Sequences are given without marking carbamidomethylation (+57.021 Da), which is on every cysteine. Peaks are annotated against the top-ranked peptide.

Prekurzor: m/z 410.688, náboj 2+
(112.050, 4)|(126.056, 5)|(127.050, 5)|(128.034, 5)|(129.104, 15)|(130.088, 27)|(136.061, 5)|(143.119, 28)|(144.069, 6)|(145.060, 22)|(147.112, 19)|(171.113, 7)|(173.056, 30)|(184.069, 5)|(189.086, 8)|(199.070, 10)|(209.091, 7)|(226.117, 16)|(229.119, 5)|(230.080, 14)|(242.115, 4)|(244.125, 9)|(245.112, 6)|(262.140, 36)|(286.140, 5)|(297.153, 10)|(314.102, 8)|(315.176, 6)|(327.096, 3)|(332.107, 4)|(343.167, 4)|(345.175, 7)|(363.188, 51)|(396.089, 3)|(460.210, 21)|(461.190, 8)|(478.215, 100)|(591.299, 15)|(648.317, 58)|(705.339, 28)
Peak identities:
mz,ion
129.104,y1-H2O
130.088,y1-NH3
143.119,GI-CO internal
145.060,a2
147.112,y1
171.113,GI internal
173.056,b2
229.119,ID internal
230.080,b3
244.125,y2-H2O
245.112,y2-NH3
262.140,y2
286.140,GID internal
332.107,DTD internal
343.167,b4
345.175,y3-H2O
363.188,y3
460.210,y4-H2O
461.190,y4-NH3
478.215,y4
591.299,y5
648.317,y6
705.339,y7
Leading candidate: N[Deamidated]GGIDTDK
Probability: 99%
Modified residues: deamidation on N1 | Formula: C32H53N9O16 | Backbone bonds with an ion: 7 of 7 | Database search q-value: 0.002 | Neutral mass: 819.361 Da | Stretches of unproven order: none

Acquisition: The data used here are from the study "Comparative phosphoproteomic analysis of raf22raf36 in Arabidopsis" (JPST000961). The sample was obtained from Arabidopsis thaliana. The peptides result from digestion with trypsin. For these measurements the instrument was TripleTOF 5600.